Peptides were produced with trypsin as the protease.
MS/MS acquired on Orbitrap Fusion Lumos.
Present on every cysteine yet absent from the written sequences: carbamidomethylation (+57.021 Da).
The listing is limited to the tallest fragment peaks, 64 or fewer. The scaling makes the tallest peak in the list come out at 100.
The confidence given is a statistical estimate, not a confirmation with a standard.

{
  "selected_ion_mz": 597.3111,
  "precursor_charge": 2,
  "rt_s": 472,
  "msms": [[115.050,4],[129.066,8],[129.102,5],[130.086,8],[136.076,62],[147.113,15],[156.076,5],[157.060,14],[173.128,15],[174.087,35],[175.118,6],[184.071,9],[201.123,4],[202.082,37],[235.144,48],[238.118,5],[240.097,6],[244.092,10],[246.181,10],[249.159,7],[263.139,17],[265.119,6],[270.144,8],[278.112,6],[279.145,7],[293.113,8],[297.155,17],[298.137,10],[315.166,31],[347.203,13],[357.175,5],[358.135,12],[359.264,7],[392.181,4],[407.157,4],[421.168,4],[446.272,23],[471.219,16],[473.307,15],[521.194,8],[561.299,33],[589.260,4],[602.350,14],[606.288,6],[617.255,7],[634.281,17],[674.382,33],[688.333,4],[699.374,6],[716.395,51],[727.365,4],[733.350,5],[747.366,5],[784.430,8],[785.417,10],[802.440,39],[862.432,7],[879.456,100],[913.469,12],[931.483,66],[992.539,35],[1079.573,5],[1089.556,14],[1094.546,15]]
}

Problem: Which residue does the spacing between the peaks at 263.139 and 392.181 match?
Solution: That is a gap of 129.042, so it matches glutamate (E) (residue mass 129.043).

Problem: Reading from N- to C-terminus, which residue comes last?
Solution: Arginine, symbol R.

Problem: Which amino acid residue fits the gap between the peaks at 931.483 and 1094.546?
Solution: A residue mass of 163.063, that of tyrosine (Y), matches the observed gap of 163.063.

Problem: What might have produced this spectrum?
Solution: VYEQLDVTAR (confidence 0.99)

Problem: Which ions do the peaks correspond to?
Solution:
  136.08 imm. Y
  175.12 y1
  235.14 a2
  263.14 b2
  347.20 y3
  357.18 int(QLD)
  392.18 b3
  421.17 int(YEQ)
  446.27 y4
  561.30 y5
  674.38 y6
  784.43 y7-H2O
  785.42 y7-NH3
  802.44 y7
  913.47 y8-H2O
  931.48 y8
  1094.55 y9

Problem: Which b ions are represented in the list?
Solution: b2 and b3.

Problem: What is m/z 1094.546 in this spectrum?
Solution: The identity of the m/z 1094.546 peak is y9: the last 9 residues (YEQLDVTAR), charge 1+.